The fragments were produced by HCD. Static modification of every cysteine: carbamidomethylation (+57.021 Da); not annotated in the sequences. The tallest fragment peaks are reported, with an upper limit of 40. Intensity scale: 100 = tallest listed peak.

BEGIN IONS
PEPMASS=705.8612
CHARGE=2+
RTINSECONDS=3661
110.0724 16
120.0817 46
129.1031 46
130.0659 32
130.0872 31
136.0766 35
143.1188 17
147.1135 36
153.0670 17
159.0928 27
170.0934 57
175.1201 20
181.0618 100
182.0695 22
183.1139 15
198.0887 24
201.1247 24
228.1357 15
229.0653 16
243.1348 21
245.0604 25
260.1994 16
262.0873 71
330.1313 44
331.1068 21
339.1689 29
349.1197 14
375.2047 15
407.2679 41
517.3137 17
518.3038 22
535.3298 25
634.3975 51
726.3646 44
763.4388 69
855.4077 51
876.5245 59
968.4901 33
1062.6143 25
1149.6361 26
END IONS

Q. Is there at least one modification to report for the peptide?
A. Yep: oxidation on M2.

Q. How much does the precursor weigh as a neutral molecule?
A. The neutral mass is 1409.708 Da, from (m/z − 1.00728) × 2.

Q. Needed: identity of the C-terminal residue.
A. Lysine, written K.

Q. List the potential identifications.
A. NM[Oxidation]SWIEVQFLK
Confidence in the match: very high, 99%
Runners-up: none found

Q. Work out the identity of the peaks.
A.
120.0817  immonium F
129.1031  y1-H2O
130.0872  y1-NH3
147.1135  y1
159.0928  immonium W
198.0887  b2-CH4SO
228.1357  int VQ
243.1348  int IE
245.0604  b2-NH3
260.1994  y2
262.0873  b2
331.1068  b3-H2O
349.1197  b3
375.2047  int VQF
407.2679  y3
517.3137  y4-H2O
518.3038  y4-NH3
535.3298  y4
634.3975  y5
763.4388  y6
876.5245  y7
1062.6143  y8
1149.6361  y9

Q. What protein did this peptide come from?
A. E3 ubiquitin-protein ligase ARIH1 (ARIH1, Q9Y4X5), residues 449 to 459.

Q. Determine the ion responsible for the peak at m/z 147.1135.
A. The peak at m/z 147.1135 belongs to y1, i.e. the last residue (K), charge 1+.

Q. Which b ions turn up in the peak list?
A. b2 and b3.